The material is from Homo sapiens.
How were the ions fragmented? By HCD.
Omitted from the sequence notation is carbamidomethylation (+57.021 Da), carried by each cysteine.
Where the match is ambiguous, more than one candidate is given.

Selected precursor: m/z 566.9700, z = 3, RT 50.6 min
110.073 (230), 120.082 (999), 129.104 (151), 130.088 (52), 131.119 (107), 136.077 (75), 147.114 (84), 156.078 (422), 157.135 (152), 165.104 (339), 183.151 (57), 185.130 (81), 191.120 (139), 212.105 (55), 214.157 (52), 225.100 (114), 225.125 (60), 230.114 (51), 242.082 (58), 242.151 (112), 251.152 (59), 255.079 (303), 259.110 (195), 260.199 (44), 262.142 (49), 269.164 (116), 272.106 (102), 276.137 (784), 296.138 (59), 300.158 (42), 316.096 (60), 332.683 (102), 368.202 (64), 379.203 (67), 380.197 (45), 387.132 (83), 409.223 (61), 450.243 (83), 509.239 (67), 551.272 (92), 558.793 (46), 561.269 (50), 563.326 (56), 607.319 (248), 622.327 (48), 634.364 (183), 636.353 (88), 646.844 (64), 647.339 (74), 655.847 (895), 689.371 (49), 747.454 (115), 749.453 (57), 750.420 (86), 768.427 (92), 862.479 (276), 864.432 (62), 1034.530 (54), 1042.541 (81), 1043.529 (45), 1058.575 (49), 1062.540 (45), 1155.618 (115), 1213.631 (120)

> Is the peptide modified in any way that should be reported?
No, none to report.

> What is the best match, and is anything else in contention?
FQIPPNAELKYELH, 0.99

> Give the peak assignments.
mz,ion
110.07,imm H
120.08,imm F
136.08,imm Y
156.08,y1
212.11,internal-PN
214.16,internal-QI-CO
242.15,internal-QI
251.15,y2-H2O
259.11,b2-NH3
269.16,y2
276.14,b2
380.20,y3-H2O
509.24,internal-PPNAE
558.79,y9++
561.27,y4
607.32,y10++
622.33,internal-PPNAEL
646.84,y11-H2O++
647.34,y11-NH3++
655.85,y11++
689.37,y5
1213.63,y10

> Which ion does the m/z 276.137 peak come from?
The identity of the m/z 276.137 peak is b2: the first 2 residues (FQ), charge 1+.

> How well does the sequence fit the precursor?
The calculated m/z is 566.9665, so the error is +6.2 ppm.

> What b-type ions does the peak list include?
b2.

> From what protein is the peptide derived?
Peptidyl-prolyl cis-trans isomerase FKBP4 (FKBP4, Q02790), residues 235 to 248.